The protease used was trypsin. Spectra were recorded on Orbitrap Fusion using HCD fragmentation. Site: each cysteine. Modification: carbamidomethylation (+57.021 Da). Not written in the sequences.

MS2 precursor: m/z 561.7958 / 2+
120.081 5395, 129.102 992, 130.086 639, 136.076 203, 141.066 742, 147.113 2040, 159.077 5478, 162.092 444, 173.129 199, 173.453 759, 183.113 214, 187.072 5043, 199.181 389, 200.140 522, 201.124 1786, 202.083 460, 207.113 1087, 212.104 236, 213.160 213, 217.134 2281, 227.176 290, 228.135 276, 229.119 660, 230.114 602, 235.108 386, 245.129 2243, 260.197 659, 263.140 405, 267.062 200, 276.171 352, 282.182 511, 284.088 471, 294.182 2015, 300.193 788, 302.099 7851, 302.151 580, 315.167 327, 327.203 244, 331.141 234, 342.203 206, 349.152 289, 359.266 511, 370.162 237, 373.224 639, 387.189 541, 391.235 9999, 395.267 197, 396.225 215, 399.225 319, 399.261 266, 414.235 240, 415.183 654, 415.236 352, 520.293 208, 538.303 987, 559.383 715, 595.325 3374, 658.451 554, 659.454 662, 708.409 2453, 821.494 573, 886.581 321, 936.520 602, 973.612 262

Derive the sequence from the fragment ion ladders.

From precursor m/z 561.7958 and charge 2+, the neutral mass comes to 1121.577 Da.

Starting from water plus a proton (19.018), the y series reads from the C-terminus:
y1 147.113: +128.095 = K
y2 294.182: +147.069 = F
y3 391.235: +97.053 = P
y4 538.303: +147.068 = F
y5 595.325: +57.022 = G
y6 708.409: +113.084 = L/I
y7 821.494: +113.085 = L/I
y8 936.520: +115.026 = D
Whole peptide (MH+) minus the last y ion: 186.06 = a gap (could be W, or A + D, or E + G, in either order)

The b series goes from the N-terminus, and its starting value is a proton (1.007):
b? 187.072: +186.065 = a gap (could be W, or A + D, or E + G, in either order)
b? 302.099: +115.027 = D
b? 415.183: +113.084 = L/I

The steps fix (186.065 Da)DLLGFPFK, where a mass stands for residues that they leave open. L = Leu or Ile.

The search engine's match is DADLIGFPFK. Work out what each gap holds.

186.065 Da is DA, whose residues add up to 186.064.
Calculated mass 1121.576 Da; observed 1121.577 Da.

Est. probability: 99%
Ion assignments: 120.081: imm(F) | 129.102: y1-H2O | 130.086: y1-NH3 | 147.113: y1 | 159.077: a2 | 187.072: b2 | 199.181: LI-CO internal | 201.124: DL-CO internal | 217.134: FP-CO internal | 227.176: LI internal | 229.119: DL internal | 245.129: FP internal | 276.171: y2-H2O | 284.088: b3-H2O | 294.182: y2 | 302.099: b3 | 302.151: GFP internal | 342.203: DLI internal | 373.224: y3-H2O | 387.189: a4 | 391.235: y3 | 399.225: DLIG internal | 415.183: b4 | 415.236: IGFP internal | 520.293: y4-H2O | 538.303: y4 | 595.325: y5 | 708.409: y6 | 821.494: y7 | 936.520: y8
Likely also present: FSNLVSIVLK (2+), giving 235.108: b2 | 260.197: y2 | 349.152: b3 | 359.266: y3 | 559.383: y5 | 658.451: y6